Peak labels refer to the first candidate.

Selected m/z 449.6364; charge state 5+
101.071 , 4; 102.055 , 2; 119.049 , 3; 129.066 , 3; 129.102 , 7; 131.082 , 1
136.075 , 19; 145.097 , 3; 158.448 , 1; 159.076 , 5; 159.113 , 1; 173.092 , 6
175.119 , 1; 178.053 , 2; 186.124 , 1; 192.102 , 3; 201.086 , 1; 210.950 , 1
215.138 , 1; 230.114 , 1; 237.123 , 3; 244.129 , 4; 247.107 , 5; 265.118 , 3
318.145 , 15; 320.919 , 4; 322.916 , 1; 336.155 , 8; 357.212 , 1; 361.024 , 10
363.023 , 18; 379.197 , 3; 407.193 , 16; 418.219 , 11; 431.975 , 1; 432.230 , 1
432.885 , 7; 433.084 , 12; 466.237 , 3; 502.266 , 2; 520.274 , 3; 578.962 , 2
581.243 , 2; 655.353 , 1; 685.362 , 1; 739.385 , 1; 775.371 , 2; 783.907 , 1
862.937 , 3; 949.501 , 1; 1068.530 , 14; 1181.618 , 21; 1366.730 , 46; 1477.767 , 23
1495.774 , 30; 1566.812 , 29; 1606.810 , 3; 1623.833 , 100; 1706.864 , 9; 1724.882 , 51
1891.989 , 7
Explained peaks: [(175.119, "y1 +R"), (418.219, "y3 +WG"), (775.371, "y6 +LED"), (466.237, "y7^2 +R"), (1068.530, "y8 +H"), (1181.618, "y9 +I"), (655.353, "y10^2 +K"), (1366.730, "y11 +G"), (1495.774, "y12 +E"), (1566.812, "y13 +A"), (783.907, "y13^2"), (1623.833, "y14 +G"), (1724.882, "y15 +T"), (862.937, "y15^2"), (265.118, "b2 +YT"), (336.155, "b3 +A"), (407.193, "b4 +A"), (520.274, "b5 +I"), (1477.767, "y12-H2O"), (739.385, "y12-H2O^2"), (1606.810, "y14-NH3"), (1706.864, "y15-H2O"), (1891.989, "y17-NH3"), (247.107, "b2-H2O"), (318.145, "b3-H2O"), (502.266, "b5-H2O"), (237.123, "a2"), (379.197, "a4"), (101.071, "internal-GA-CO"), (129.066, "internal-GA"), (131.082, "internal-TG-CO"), (145.097, "internal-TA-CO"), (159.076, "internal-TG"), (173.092, "internal-TA"), (186.124, "internal-GK"), (201.086, "internal-AE"), (215.138, "internal-IT"), (230.114, "internal-TGA"), (244.129, "internal-TAA"), (357.212, "internal-TAAI"), (102.055, "imm. E"), (136.075, "imm. Y")]
Shortlist:
1. YTAAITGAEGKIHRLEDWGR, probability 0.99
PTMs: none
Chemical formula: C99H154N30O30
Theoretical neutral mass: 2243.1447 Da
Explained intensity: 86%
From protein: Small ribosomal subunit protein bS6 (rpsF, P0A4D1)
Protein positions: 25-44
Species: Escherichia coli

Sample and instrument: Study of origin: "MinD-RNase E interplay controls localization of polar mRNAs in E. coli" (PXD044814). The biological material was derived from Escherichia coli. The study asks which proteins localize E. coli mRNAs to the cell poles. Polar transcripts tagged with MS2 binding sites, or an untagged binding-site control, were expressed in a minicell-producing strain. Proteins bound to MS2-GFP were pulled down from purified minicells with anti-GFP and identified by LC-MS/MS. Sample conditions: strain: chi1488 (minicell-producing); material: minicells (cell poles); extract: anti-GFP pull-down of MS2-GFP-bound RNA, on-bead tryptic digest. The digest was prepared with trypsin. Measured on Q Exactive Plus. Fragment m/z values are singly charged equivalents where a charge could be assigned, and as recorded otherwise.